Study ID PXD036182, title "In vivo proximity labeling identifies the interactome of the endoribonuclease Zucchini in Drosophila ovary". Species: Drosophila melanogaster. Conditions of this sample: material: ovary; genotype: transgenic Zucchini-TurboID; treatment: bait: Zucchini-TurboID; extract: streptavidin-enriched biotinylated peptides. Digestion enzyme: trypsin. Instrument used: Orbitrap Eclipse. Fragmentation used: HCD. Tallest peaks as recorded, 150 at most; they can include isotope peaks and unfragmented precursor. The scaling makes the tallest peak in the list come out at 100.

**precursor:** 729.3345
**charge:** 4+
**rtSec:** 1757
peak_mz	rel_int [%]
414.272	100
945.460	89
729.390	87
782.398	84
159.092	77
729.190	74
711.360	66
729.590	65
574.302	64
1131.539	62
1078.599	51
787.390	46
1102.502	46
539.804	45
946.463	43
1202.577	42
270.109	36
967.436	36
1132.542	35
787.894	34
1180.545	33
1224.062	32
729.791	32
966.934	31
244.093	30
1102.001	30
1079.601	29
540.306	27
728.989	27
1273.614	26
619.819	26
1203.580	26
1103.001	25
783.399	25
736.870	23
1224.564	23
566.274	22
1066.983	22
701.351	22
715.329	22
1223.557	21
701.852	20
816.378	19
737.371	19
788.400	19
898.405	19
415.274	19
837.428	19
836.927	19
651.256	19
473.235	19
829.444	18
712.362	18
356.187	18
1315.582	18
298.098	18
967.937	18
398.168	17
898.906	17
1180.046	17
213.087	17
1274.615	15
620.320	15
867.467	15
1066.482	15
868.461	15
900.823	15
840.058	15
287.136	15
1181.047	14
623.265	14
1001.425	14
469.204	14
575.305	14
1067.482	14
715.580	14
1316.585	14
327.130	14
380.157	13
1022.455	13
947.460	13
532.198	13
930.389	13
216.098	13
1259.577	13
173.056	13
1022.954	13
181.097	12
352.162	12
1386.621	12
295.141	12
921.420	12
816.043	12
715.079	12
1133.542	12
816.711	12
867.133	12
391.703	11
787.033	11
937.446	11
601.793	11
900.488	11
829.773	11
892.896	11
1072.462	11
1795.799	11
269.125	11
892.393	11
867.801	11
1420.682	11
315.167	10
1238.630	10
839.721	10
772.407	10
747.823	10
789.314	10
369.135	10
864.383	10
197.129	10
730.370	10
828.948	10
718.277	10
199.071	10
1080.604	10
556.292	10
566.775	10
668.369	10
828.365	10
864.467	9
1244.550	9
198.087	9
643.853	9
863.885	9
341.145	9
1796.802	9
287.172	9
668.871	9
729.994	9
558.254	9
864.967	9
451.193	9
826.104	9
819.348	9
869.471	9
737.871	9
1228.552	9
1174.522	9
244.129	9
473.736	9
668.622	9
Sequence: GPN[Deamidated]GAASGVAAQHSQC[Carbamidomethyl]FAAWYAHC[Carbamidomethyl]PGLK
Confidence: high
Molecular formula: C127H184N38O38S2 | Theoretical neutral mass: 2913.3075 Da | Bond coverage: 19 of 27 | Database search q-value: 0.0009 | Order taken from the database: P2-N3, G8-V9, A11-Q12, S14-C16, P25-K28
Annotation: [(159.092, "W immonium"), (173.056, "int N[Deamidated]G"), (198.087, "int SQ-H2O"), (213.087, "int PN[Deamidated]"), (216.098, "int SQ"), (244.093, "int N[Deamidated]GA"), (244.129, "int SGV"), (270.109, "b3"), (287.136, "int GAAS"), (298.098, "int HC[Carbamidomethyl]"), (315.167, "int ASGV"), (327.130, "b4"), (341.145, "int PN[Deamidated]GA"), (356.187, "y6^2"), (369.135, "int AHC[Carbamidomethyl]"), (380.157, "b5-H2O"), (391.703, "y7^2"), (398.168, "b5"), (414.272, "y4"), (415.274, "y4 isotope"), (451.193, "b6-H2O"), (469.204, "b6"), (473.235, "y8^2"), (473.736, "y8^2 isotope"), (532.198, "int YAHC[Carbamidomethyl]"), (566.274, "y9^2"), (566.775, "y9^2 isotope"), (574.302, "y5"), (575.305, "y5 isotope"), (601.793, "y10^2"), (711.360, "y6"), (712.362, "y6 isotope"), (715.079, "y27^4"), (715.329, "y27^4 isotope"), (715.580, "y27^4 2nd isotope"), (747.823, "b16^2"), (782.398, "y7"), (783.399, "y7 isotope"), (787.033, "y21^3"), (816.043, "y22^3"), (816.378, "y22^3 isotope"), (816.711, "y22^3 2nd isotope"), (839.721, "y23^3"), (840.058, "y23^3 isotope"), (892.393, "b19^2"), (892.896, "b19^2 isotope"), (898.405, "y15^2"), (898.906, "y15^2 isotope"), (945.460, "y8"), (946.463, "y8 isotope"), (947.460, "y8 2nd isotope"), (966.934, "y16^2"), (967.436, "y16^2 isotope"), (967.937, "y16^2 2nd isotope"), (1022.455, "y17-NH3^2"), (1022.954, "y17-NH3^2 isotope"), (1066.482, "y18^2"), (1066.983, "y18^2 isotope"), (1067.482, "y18^2 2nd isotope"), (1102.001, "y19^2"), (1102.502, "y19^2 isotope"), (1103.001, "y19^2 2nd isotope"), (1131.539, "y9"), (1132.542, "y9 isotope"), (1133.542, "y9 2nd isotope"), (1180.046, "y21^2"), (1180.545, "y21^2 isotope"), (1181.047, "y21^2 2nd isotope"), (1202.577, "y10"), (1203.580, "y10 isotope"), (1223.557, "y22^2"), (1224.062, "y22^2 isotope"), (1224.564, "y22^2 2nd isotope"), (1273.614, "y11"), (1274.615, "y11 isotope"), (1420.682, "y12"), (1795.799, "y15"), (1796.802, "y15 isotope")]